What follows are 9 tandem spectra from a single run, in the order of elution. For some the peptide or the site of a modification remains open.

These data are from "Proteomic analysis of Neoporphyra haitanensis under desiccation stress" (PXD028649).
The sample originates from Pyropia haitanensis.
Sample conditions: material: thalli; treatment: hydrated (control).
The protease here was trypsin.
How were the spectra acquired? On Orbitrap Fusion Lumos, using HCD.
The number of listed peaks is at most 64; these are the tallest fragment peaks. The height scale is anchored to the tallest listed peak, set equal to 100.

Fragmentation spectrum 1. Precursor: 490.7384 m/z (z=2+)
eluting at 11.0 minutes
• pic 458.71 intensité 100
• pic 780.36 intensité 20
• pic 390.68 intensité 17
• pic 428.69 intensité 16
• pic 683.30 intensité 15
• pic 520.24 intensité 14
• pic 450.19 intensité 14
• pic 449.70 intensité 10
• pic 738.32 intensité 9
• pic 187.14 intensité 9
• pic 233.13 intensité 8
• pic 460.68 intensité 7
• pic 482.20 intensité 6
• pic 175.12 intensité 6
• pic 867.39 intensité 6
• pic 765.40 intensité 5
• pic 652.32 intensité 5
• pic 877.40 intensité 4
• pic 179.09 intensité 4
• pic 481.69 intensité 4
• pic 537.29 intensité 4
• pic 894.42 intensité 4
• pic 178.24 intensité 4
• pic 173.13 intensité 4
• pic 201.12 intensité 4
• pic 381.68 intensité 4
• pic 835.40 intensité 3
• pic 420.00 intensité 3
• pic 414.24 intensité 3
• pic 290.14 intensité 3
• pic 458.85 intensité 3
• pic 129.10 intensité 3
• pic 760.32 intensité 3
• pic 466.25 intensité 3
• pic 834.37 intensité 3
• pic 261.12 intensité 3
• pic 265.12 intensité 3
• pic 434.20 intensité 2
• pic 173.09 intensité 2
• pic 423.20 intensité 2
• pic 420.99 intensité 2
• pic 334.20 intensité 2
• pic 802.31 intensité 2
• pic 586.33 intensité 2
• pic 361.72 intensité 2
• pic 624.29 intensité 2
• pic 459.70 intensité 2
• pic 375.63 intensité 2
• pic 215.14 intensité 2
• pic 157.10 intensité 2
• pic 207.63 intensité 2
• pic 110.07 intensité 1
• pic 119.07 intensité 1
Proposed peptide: ISPYTEDR 0.99
Termini: one end was not made by the enzyme
What each peak is: y6 (780.36), y6++ (390.68), y5 (683.30), y4 (520.24), y1 (175.12), y7 (867.39), a2 (173.13), b2 (201.12), y6-H2O++ (381.68), y2 (290.14), y7++ (434.20)

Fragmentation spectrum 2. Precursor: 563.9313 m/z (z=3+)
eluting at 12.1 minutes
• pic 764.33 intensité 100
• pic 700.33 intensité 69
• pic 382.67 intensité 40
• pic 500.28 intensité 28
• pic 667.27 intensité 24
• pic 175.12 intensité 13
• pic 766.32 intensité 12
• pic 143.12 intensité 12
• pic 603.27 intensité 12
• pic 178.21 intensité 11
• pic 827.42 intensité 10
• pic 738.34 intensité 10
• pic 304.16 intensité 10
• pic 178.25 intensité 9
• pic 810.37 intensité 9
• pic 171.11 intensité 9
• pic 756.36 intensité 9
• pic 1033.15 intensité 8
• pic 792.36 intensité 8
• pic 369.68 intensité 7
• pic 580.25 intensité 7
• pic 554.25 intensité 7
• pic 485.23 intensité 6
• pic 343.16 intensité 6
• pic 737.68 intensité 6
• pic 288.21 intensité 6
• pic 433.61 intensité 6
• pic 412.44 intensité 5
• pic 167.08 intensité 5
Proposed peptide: AVANESPSAVPSM(ox)EER 0.99
Termini: one end was not made by the enzyme
What each peak is: y6 (764.33), y6-CH4SO (700.33), y6++ (382.67), y5 (667.27), y1 (175.12), a2 (143.12), y11++ (603.27), b8-H2O (738.34), y2 (304.16), b9-NH3 (810.37), b2 (171.11), b8 (756.36), y4 (580.25), b6-H2O (554.25), b5 (485.23), internal SPSA (343.16)

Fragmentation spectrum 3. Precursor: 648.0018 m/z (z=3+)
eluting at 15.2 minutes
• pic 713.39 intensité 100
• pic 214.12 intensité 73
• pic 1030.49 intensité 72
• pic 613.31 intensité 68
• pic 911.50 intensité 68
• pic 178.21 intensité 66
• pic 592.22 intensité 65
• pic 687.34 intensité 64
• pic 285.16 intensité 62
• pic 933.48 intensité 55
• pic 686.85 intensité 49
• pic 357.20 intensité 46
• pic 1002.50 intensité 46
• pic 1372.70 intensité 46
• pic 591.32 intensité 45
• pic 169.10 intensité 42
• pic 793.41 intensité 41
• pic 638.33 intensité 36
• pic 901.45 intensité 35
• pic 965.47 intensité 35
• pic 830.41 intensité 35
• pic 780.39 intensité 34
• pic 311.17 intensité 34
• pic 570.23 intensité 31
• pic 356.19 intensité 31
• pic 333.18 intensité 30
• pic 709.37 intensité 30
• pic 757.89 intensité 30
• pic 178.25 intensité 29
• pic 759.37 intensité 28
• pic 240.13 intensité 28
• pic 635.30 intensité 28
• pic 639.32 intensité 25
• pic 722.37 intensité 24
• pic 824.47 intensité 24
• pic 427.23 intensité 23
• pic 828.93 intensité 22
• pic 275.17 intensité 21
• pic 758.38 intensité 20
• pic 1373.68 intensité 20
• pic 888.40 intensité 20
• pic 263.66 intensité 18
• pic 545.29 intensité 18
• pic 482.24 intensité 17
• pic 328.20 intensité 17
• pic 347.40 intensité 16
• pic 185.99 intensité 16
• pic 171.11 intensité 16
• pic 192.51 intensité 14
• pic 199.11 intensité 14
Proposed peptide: AAAAAAAQAADATAAAAREAAR at M+1 0.60
What each peak is: b3 (214.12), b4 (285.16), y17++ (793.41), b5 (356.19), y16++ (757.89), y15++ (722.37), b6 (427.23), y18++ (828.93)

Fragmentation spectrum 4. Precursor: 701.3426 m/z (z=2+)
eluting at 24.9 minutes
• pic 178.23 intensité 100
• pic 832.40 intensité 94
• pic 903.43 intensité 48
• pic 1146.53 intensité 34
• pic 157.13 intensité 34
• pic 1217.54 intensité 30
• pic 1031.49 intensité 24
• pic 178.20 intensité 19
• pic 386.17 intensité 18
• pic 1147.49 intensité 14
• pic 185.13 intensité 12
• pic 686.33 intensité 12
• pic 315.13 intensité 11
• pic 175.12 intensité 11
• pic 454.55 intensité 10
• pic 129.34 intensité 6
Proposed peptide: AIADGAAPSEAWSR 0.90
Termini: one end was not made by the enzyme
What each peak is: y7 (832.40), y8 (903.43), y11 (1146.53), a2 (157.13), y12 (1217.54), y10 (1031.49), b2 (185.13), internal ADGA (315.13), y1 (175.12)

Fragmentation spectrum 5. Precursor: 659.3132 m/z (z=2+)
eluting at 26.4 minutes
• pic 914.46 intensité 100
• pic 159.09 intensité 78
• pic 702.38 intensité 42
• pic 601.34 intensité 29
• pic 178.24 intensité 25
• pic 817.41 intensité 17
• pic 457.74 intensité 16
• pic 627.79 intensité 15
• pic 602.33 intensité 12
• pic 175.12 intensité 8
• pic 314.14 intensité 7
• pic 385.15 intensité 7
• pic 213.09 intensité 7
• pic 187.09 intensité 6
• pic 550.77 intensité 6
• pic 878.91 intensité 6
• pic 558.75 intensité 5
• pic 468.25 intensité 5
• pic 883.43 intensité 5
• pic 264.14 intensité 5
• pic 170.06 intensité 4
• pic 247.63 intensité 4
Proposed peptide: ESWPDTPETVR at M+1 0.99
What each peak is: y8 (914.46), immonium W (159.09), y6 (702.38), y5 (601.34), y7 (817.41), y8++ (457.74), y1 (175.12), b3-H2O (385.15), internal PD (213.09), y9++ (550.77)

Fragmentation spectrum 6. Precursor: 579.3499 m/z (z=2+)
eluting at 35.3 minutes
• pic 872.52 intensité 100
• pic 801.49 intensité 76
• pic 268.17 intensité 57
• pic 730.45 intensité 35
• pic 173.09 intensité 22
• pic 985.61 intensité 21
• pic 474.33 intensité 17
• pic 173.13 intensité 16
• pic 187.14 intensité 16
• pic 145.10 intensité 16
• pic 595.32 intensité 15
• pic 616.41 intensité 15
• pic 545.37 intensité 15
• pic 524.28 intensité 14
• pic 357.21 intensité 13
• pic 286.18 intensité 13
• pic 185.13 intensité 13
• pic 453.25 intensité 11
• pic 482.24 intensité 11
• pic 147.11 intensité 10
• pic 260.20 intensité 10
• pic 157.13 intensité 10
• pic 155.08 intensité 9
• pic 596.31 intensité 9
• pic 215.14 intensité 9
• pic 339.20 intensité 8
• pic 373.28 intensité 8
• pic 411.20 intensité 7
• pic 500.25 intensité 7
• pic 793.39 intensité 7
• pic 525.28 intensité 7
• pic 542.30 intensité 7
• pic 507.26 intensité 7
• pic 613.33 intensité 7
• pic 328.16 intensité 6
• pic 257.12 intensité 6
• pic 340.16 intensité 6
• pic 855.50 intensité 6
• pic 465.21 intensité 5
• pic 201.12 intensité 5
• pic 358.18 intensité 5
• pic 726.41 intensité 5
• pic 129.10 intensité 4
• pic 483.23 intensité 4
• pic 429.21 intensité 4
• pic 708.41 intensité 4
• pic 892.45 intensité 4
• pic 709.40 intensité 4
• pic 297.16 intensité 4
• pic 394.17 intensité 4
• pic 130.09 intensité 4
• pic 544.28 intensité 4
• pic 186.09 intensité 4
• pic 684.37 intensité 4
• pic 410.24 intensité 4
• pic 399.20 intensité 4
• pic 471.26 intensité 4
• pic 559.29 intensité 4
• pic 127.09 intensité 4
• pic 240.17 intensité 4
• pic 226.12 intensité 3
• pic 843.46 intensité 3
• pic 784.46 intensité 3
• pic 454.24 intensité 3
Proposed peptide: ATIAANAATIIK 0.99
Termini: one end was not made by the enzyme
What each peak is: y9 (872.52), y8 (801.49), b3-H2O (268.17), y7 (730.45), b2 (173.09), y10 (985.61), y4 (474.33), internal TI-CO (187.14), a2 (145.10), b7-H2O (595.32), y6 (616.41), y5 (545.37), b6-H2O (524.28), b4 (357.21), b3 (286.18), internal IA (185.13), y1 (147.11), y2 (260.20), internal IA-CO (157.13), b2-H2O (155.08), internal TI (215.14), b4-H2O (339.20), y3 (373.28), b6 (542.30), b7 (613.33), internal AANA (328.16), internal AAN (257.12), y9-NH3 (855.50), y1-H2O (129.10), y1-NH3 (130.09), internal AN (186.09), b8 (684.37), b5-H2O (410.24), y8-NH3 (784.46)

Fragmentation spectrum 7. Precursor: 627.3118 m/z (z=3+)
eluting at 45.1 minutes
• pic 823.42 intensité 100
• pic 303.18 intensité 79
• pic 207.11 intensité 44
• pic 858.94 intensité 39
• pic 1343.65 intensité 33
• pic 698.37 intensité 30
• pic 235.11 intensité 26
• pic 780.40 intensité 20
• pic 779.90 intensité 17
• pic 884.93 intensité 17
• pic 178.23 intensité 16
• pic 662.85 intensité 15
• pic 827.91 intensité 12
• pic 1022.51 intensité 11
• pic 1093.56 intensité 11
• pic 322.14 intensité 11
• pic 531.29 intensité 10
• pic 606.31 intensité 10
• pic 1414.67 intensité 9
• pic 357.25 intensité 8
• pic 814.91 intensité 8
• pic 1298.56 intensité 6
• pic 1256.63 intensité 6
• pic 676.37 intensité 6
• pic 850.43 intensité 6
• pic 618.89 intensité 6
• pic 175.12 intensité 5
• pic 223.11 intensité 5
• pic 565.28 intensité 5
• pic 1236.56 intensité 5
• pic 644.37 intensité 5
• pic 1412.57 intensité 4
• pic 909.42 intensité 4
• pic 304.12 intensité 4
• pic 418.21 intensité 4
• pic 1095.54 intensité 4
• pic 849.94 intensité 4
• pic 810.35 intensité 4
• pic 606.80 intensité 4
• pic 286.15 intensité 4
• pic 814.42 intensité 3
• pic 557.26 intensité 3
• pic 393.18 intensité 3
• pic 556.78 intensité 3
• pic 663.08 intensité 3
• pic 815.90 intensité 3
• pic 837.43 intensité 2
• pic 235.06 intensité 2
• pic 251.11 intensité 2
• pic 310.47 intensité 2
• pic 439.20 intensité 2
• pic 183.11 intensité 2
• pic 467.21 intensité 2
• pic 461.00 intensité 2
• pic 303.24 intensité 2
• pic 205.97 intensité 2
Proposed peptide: no confident match

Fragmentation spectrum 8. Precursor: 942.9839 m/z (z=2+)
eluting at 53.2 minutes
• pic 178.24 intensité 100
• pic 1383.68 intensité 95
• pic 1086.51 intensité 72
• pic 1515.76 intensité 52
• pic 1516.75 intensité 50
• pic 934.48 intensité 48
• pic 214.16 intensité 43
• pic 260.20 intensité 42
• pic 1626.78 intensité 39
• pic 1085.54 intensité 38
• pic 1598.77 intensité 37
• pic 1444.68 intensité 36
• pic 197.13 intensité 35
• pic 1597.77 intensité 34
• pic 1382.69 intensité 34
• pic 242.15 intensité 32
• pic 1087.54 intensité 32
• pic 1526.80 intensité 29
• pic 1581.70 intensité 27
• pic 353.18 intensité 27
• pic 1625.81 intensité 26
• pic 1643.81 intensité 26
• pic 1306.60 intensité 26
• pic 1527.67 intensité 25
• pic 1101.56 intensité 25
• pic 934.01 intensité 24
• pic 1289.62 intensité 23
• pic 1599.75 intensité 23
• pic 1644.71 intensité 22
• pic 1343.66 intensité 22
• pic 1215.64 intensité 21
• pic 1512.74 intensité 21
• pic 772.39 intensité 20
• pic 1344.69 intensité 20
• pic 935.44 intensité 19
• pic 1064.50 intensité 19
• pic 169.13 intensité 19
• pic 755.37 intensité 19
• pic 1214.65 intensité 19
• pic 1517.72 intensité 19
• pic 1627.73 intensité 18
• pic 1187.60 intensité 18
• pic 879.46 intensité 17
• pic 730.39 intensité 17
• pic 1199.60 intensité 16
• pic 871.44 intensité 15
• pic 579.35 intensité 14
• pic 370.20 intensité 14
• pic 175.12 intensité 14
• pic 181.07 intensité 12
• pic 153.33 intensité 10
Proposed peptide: QLQATELEELEYGVIK with a sodium ion in place of a proton (+21.982 Da); the site is not settled 0.90
What each peak is: y13 (1515.76), precursor-NH3++ (934.48), a2 (214.16), y2 (260.20), y14-NH3 (1626.78), b2 (242.15), b3-NH3 (353.18), y14-H2O (1625.81), y14 (1643.81), b11 (1306.60), y9 (1101.56), y11 (1343.66), b8 (935.44), b9 (1064.50), y10 (1214.65), y5 (579.35), b3 (370.20)

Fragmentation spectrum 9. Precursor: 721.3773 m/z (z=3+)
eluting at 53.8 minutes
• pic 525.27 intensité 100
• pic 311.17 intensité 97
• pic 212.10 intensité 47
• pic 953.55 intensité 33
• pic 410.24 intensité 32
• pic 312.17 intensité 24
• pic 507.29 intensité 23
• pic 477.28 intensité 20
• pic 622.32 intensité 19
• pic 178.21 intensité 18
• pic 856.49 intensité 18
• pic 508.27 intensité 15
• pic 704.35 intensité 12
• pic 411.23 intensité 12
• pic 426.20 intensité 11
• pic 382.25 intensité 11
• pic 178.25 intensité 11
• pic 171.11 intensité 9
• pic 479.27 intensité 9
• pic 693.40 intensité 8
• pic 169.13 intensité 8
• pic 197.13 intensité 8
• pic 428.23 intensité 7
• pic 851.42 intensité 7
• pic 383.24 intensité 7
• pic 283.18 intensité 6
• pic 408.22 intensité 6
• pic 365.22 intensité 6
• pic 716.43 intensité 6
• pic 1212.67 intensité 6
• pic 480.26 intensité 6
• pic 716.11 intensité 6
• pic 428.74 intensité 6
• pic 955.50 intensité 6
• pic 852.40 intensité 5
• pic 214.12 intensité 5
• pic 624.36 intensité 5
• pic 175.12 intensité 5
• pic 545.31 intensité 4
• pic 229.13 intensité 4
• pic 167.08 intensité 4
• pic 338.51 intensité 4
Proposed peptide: AVADAEFFVASTPPTLAGE(me)VR 0.35
What each peak is: y9 (953.55), y9++ (477.28), y8 (856.49), b2 (171.11), y12 (1212.67), y1 (175.12), y5 (545.31), y4-NH3++ (229.13)